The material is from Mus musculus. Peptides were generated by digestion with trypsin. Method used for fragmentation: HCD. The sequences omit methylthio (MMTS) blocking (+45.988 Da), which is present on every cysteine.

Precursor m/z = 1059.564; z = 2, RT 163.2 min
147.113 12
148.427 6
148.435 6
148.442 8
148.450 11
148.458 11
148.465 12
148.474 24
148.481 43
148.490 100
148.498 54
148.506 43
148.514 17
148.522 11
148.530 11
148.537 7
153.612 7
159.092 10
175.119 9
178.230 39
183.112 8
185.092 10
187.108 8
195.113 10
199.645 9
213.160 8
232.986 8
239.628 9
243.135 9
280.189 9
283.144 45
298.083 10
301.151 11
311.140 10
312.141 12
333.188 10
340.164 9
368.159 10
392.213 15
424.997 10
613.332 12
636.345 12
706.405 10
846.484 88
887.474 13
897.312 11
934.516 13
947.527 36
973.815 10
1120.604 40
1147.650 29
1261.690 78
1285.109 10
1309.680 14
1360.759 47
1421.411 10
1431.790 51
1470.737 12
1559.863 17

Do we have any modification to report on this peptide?
The answer is no.

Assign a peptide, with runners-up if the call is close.
1) GSLEATQAVNSLTPLGFVTGR (confidence 99%)

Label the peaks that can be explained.
y8 = 846.484; y12 = 1261.690; y14 = 1431.790; y13 = 1360.759; y9 = 947.527; y11 = 1147.650; y15 = 1559.863; y6 = 636.345; ATQ internal = 301.151; y3 = 333.188; y1 = 175.119

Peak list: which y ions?
y1, y3, y6, y8, y9, y11, y12, y13, y14 and y15.

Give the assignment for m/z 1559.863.
For m/z 1559.863, the assignment is y15: the last 15 residues (QAVNSLTPLGFVTGR), charge 1+.

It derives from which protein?
Little elongation complex subunit 1 (Ice1, E9Q286), residues 417 to 437.

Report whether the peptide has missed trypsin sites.
Missed cleavages: none.